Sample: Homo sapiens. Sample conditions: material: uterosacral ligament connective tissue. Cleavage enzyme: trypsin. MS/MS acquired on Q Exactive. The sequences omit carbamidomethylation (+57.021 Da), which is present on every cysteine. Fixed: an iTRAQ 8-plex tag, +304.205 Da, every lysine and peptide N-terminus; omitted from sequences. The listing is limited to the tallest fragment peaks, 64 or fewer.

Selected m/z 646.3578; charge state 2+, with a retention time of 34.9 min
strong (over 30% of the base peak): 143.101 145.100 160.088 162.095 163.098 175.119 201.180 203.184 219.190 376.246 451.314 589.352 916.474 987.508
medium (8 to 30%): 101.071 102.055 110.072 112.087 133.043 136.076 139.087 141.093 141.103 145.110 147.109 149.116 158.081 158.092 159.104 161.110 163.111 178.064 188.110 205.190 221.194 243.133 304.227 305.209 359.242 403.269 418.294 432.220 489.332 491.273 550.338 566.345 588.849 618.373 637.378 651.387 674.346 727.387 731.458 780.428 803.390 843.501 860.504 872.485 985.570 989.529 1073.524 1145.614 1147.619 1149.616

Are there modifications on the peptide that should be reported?
No, there is none to report.

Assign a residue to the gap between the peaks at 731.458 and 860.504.
Subtraction gives 129.046, which matches the residue mass of glutamate (E) (129.043).

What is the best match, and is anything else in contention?
  ALELEQER (confidence 99%)

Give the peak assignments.
101.071 (imm. Q); 102.055 (imm. E); 112.087 (imm. R-NH3); 158.092 (y1-NH3); 175.119 (y1); 376.246 (b1); 432.220 (y3); 489.332 (b2); 618.373 (b3); 674.346 (y5); 731.458 (b4); 803.390 (y6); 860.504 (b5); 916.474 (y7)